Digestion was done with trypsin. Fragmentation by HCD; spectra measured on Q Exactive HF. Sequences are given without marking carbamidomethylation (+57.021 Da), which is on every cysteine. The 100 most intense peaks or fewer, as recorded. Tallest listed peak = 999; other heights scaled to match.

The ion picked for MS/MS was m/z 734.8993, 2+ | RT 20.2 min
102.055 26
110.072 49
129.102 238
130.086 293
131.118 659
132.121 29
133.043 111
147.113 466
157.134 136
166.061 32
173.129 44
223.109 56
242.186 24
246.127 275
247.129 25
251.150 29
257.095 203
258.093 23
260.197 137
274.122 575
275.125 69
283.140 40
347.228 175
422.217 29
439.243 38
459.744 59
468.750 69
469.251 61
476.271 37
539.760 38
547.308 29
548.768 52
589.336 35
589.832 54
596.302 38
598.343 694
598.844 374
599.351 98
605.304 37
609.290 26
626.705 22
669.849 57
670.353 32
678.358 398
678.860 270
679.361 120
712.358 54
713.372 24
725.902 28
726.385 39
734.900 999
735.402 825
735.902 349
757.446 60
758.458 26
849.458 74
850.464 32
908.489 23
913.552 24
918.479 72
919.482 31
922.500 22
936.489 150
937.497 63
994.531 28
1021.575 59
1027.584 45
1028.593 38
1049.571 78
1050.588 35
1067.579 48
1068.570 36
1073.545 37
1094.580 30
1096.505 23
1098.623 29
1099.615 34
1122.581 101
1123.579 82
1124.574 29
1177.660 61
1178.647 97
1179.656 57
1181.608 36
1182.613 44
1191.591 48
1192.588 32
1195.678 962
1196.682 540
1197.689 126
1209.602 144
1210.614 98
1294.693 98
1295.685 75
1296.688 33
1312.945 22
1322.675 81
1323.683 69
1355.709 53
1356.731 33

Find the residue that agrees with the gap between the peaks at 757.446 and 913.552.
For a gap of 156.106, the match is arginine (R), with residue mass 156.101.

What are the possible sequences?
ICPANRPLAESIK
How sure: 0.99

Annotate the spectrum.
* 734.900 = p++
* 1195.678 = y11+
* 735.402 = p++ M+1
* 598.343 = y11++
* 274.122 = b2+
* 1196.682 = y11+ M+1
* 147.113 = y1+
* 678.358 = y12++
* 598.844 = y11++ M+1
* 735.902 = p++ M+2
* 130.086 = y1-NH3+
* 246.127 = a2+
* 678.860 = y12++ M+1
* 129.102 = y1-H2O+
* 347.228 = y3+
* 1209.602 = b11+
* 260.197 = y2+
* 1197.689 = y11+ M+2
* 679.361 = y12++ M+2
* 133.043 = imm C(cam)
* 1122.581 = b10+
* 599.351 = y11++ M+2
* 1294.693 = a12+
* 1210.614 = b11+ M+1
* 1178.647 = y11-NH3+
* 1123.579 = b10+ M+1
* 1322.675 = b12+
* 1323.683 = b12+ M+1
* 275.125 = b2+ M+1
* 1177.660 = y11-H2O+
* 757.446 = y7+
* 1179.656 = y11-NH3+ M+1
* 669.849 = y12-NH3++
* 712.358 = b6+
* 589.832 = y11-NH3++
* 1355.709 = y12+
* 1191.591 = b11-H2O+
* 1027.584 = y9+
* 1182.613 = a11+ M+1
* 283.140 = int. PAN
* 726.385 = p-NH3++
* 439.243 = int. PANR
* 596.302 = b11-H2O++
* 1028.593 = y9+ M+1
* 476.271 = y4+
* 605.304 = b11++
* 1181.608 = a11+
* 589.336 = y11-H2O++
* 1192.588 = b11-H2O+ M+1
* 670.353 = y12-NH3++ M+1
* 1094.580 = a10+
* 1098.623 = y10+
* 547.308 = y5+
* 1124.574 = b10+ M+2
* 725.902 = p-H2O++
* 102.055 = imm E
* 247.129 = a2+ M+1
* 242.186 = y2-H2O+
* 913.552 = y8+
* 922.500 = b8+

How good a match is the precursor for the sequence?
theoretical_mz=734.9007; error=-1.9 ppm.

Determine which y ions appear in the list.
y1, y2, y3, y4, y5, y7, y8, y9, y10, y11 and y12.

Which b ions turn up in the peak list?
b2, b6, b8, b10, b11 and b12.